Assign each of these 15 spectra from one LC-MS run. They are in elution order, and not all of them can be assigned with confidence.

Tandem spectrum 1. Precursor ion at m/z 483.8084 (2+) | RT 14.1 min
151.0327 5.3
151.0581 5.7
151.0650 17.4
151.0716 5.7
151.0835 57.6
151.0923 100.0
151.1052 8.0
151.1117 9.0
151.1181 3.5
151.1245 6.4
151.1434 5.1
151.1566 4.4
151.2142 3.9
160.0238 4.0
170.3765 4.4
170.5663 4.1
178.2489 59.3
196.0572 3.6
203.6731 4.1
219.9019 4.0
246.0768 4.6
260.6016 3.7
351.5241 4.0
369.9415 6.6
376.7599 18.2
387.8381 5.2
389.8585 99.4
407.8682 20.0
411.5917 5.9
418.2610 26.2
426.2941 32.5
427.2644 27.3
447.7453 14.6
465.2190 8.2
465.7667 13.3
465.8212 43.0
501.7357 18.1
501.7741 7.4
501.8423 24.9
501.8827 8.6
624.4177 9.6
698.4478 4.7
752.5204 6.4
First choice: DVKKKVHL
Confidence in the match: 0.90
Could also be: none
Matched peaks:
426.2941	y7++
418.2610	b7++
376.7599	y6++
624.4177	y5
698.4478	b6

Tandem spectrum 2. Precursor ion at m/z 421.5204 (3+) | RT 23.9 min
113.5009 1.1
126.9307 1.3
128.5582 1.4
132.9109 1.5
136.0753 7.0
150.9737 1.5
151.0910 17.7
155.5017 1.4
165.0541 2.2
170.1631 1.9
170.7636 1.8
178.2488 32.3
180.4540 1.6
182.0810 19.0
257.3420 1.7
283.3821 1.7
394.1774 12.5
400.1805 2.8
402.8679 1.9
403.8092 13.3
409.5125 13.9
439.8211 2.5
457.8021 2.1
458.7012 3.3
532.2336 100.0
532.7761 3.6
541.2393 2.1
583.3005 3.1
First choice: unidentified

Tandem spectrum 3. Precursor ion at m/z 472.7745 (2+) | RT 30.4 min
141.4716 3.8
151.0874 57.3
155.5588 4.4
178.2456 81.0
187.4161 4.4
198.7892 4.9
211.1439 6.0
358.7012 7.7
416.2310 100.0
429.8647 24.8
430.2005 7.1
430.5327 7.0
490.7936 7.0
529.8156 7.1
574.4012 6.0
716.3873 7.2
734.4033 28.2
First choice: unidentified

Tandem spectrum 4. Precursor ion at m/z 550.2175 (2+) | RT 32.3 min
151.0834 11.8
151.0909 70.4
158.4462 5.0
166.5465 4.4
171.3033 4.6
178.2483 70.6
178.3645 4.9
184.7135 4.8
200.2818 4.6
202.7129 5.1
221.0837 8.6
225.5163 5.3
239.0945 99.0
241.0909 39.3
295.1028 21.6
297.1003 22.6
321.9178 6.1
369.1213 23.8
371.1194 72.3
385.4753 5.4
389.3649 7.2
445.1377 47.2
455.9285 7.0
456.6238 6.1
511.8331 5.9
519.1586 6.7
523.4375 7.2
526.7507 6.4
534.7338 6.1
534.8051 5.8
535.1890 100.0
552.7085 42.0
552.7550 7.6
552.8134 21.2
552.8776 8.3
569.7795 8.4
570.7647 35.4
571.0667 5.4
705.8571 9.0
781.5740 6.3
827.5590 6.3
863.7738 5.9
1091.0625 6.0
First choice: no confident match

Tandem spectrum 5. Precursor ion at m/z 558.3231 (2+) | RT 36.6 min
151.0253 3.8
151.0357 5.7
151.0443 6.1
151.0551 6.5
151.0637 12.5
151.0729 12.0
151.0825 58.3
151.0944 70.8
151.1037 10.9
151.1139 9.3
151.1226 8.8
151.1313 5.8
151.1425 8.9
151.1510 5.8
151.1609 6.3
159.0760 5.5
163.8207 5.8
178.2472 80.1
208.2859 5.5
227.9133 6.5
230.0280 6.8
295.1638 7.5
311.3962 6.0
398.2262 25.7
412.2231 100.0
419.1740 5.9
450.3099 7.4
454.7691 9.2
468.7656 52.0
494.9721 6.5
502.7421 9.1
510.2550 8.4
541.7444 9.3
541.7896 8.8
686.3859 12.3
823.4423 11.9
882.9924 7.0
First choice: unassigned

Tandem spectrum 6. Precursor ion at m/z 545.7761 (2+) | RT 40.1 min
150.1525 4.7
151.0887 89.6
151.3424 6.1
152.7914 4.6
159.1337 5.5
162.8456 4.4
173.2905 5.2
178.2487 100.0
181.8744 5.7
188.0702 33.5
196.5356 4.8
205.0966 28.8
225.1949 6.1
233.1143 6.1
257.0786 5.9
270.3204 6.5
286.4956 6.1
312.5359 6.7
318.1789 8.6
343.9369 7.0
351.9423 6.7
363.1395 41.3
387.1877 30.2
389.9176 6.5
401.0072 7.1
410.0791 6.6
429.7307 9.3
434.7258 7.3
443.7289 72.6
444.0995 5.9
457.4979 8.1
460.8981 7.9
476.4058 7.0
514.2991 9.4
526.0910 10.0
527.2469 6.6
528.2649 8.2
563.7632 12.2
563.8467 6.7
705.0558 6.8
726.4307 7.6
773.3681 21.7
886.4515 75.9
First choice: not identified

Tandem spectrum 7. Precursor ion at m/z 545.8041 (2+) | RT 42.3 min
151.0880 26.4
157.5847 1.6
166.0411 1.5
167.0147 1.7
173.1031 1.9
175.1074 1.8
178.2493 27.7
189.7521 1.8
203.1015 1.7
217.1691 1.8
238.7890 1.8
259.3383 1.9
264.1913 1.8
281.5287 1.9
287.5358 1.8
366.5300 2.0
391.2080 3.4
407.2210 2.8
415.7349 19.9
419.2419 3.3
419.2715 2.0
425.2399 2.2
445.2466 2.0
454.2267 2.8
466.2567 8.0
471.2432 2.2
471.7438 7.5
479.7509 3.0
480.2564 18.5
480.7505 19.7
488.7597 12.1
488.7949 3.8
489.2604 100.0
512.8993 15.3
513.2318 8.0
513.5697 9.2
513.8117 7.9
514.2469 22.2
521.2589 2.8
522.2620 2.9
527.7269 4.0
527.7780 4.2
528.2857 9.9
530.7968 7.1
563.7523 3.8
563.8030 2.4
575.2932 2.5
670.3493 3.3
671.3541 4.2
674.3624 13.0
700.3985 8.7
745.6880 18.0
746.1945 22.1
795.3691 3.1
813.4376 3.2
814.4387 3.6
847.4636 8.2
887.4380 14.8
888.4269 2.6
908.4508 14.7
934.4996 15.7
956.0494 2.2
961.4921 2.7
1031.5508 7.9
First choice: RSFPSVREL
Confidence in the match: 0.99
Could also be: none
Matched peaks:
415.7349	b7++
480.2564	b8++
934.4996	y8
674.3624	b6
700.3985	y6
847.4636	y7
471.7438	b8-NH3++
391.2080	b3
813.4376	b7-NH3
407.2210	b7-NH3++
575.2932	b5

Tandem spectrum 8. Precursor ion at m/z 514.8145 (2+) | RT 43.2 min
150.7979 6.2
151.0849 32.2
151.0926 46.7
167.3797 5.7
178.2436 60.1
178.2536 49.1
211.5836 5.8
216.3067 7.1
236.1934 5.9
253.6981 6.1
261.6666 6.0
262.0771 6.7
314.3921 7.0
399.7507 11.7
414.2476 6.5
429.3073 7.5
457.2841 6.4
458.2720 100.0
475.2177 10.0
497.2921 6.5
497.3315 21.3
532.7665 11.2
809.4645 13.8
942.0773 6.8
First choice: no confident match

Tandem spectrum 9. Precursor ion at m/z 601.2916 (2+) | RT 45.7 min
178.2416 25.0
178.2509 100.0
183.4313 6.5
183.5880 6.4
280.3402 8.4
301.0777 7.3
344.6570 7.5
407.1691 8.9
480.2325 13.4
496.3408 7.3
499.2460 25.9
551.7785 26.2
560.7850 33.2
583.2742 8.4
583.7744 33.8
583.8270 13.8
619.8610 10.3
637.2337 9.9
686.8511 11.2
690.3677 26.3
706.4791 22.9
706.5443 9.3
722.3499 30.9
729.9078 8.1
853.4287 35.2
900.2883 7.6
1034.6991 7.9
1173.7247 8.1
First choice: RAHDPLYGSW
Confidence in the match: 0.90
Could also be: none
Matched peaks:
853.4287	b7
722.3499	y6
690.3677	b6
499.2460	b9++
480.2325	b4

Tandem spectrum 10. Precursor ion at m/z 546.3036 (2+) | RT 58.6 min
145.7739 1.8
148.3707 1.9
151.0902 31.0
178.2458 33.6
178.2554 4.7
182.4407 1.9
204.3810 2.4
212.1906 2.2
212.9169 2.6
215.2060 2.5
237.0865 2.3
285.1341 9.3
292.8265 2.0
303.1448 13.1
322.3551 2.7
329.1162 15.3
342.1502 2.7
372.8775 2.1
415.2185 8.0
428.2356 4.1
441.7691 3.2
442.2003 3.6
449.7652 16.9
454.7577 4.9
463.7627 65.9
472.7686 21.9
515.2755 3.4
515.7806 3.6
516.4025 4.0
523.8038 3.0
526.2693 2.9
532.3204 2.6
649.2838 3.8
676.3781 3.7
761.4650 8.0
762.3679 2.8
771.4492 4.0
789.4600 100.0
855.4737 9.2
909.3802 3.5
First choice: RLYVGSLHF
Confidence in the match: 0.90
Could also be: none
Matched peaks:
789.4600	b7
463.7627	b8++
303.1448	y2
285.1341	y2-H2O
761.4650	a7
454.7577	b8-H2O++
771.4492	b7-H2O
676.3781	b6
532.3204	b4

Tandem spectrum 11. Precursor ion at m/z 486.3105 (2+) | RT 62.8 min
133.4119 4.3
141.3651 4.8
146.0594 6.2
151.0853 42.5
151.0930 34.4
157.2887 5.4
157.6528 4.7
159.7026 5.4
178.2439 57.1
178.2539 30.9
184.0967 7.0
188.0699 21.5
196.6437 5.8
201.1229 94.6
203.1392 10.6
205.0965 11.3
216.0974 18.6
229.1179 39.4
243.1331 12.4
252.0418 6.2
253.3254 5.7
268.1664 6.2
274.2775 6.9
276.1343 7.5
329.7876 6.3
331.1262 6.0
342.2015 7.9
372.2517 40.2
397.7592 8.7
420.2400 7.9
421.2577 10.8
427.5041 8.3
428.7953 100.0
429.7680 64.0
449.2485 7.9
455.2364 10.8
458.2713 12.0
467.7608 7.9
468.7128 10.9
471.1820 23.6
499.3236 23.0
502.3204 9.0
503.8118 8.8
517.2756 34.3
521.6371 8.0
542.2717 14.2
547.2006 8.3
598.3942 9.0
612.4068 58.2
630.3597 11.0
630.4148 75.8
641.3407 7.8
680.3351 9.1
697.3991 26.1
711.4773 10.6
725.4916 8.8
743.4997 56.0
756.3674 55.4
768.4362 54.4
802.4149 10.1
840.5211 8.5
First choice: DLLKKLEL
Confidence in the match: 0.98
Could also be: none
Matched peaks:
428.7953	y7++
201.1229	a2
630.4148	y5
612.4068	y5-H2O
743.4997	y6
372.2517	y6++
229.1179	b2
499.3236	int(KKLE)
243.1331	y2-H2O
711.4773	b6
598.3942	b5
502.3204	y4
725.4916	y6-H2O
840.5211	b7
342.2015	b3

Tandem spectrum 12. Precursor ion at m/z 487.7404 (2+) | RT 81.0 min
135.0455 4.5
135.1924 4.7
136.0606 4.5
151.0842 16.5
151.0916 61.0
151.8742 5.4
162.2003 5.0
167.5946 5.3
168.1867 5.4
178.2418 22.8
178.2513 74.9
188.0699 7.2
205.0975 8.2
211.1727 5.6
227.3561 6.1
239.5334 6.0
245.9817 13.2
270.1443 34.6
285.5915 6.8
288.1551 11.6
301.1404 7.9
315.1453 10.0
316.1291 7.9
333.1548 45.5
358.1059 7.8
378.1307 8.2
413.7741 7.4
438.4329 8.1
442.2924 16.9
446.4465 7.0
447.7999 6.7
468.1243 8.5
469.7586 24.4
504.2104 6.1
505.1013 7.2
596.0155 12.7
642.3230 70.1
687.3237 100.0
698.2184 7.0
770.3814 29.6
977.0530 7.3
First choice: TSVPAWQW
Confidence in the match: 0.65
Could also be: none
Matched peaks:
687.3237	y5
642.3230	b6
333.1548	y2
270.1443	b3-H2O
770.3814	b7
288.1551	b3
315.1453	y2-H2O
205.0975	y1
316.1291	y2-NH3

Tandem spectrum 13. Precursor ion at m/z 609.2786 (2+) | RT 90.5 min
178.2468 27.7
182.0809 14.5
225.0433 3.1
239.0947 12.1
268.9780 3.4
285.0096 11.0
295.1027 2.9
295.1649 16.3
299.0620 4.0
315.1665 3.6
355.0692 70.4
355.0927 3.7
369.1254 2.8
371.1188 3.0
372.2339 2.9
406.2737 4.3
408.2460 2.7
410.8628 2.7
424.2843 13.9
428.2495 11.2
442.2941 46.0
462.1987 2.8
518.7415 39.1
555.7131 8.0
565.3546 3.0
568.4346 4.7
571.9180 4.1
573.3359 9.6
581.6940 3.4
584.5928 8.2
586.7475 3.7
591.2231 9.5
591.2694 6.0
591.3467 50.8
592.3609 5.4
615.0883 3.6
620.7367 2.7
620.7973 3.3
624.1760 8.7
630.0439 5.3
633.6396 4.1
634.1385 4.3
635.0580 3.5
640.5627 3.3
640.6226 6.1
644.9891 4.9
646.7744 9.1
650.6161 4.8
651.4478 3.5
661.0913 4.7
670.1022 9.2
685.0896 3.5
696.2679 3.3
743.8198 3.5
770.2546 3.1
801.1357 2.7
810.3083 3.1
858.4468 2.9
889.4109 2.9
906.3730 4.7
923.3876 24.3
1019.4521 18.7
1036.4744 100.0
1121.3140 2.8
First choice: NMDTFSNLLY
Confidence in the match: 0.85
Could also be: none
Matched peaks:
1036.4744	b9
923.3876	b8
1019.4521	b9-NH3
295.1649	y2
182.0809	y1
428.2495	int(SNLL)
591.2231	b5-H2O
906.3730	b8-NH3
315.1665	int(SNL)
696.2679	b6
810.3083	b7
408.2460	y3

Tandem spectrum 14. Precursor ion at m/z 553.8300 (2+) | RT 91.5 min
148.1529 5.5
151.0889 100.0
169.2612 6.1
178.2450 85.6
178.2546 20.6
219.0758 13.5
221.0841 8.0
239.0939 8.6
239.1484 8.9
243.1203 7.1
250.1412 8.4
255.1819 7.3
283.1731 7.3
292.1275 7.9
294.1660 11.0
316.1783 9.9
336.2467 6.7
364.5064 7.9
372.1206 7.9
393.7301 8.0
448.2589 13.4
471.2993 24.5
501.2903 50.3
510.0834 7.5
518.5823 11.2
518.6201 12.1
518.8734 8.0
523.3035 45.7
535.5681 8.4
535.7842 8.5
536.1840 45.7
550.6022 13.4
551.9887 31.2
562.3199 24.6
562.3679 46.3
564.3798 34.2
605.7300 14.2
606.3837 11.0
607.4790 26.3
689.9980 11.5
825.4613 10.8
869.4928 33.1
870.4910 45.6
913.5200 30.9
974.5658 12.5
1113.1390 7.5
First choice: no reliable match

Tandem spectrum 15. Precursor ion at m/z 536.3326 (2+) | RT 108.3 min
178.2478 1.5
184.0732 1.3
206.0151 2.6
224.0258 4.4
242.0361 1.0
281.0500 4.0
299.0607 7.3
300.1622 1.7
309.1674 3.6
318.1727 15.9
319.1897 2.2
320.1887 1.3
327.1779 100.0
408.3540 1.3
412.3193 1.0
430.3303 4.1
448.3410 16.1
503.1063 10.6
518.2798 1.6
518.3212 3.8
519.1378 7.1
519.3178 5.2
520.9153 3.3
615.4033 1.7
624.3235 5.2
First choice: none found

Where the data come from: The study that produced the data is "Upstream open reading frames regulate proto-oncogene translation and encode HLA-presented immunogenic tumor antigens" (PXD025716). The biological material was derived from Homo sapiens. Recorded for this sample: material: CD34-enriched hematopoietic progenitor cells from mobilized blood; clinical group: benign (no hematological malignancy); extract: HLA class I peptides (W6/32 immunoaffinity); method: nano-LC-MS/MS, Orbitrap Fusion Lumos, CID, positive. Enzyme field: none; sample not digested. For these spectra the fragmentation method was CID.